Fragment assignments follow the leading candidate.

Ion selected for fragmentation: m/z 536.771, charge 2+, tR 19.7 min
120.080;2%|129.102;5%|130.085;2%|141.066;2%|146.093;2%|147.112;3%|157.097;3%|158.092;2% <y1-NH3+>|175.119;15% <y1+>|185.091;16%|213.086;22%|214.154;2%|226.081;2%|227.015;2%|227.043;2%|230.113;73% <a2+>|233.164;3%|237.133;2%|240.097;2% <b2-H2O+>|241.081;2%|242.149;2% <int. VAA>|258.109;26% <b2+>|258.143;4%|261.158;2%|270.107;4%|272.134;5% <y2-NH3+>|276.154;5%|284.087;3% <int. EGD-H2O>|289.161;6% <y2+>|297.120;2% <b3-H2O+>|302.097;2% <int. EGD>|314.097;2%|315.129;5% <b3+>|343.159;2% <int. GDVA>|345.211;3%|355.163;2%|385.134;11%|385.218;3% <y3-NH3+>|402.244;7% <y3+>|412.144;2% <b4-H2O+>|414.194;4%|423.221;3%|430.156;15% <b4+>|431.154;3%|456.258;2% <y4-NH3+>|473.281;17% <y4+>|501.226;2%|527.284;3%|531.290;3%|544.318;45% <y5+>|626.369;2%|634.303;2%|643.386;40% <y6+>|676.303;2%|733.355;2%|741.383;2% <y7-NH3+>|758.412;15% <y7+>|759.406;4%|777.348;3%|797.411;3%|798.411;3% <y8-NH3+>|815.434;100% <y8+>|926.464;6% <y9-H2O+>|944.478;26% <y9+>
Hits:
- (+57.02)-AEGDVAALNR - 75%
- anything else - 25%
Precursor neutral mass: 1071.527 Da

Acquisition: The specimen is from Homo sapiens. The sample: strain: HepG2-NTCP-K7; material: cell extract; time: 5 min; extract: streptavidin bead pull-down, urea elution. Enzymatic digestion was performed using trypsin. Run on Orbitrap Exploris 480, fragmented with HCD.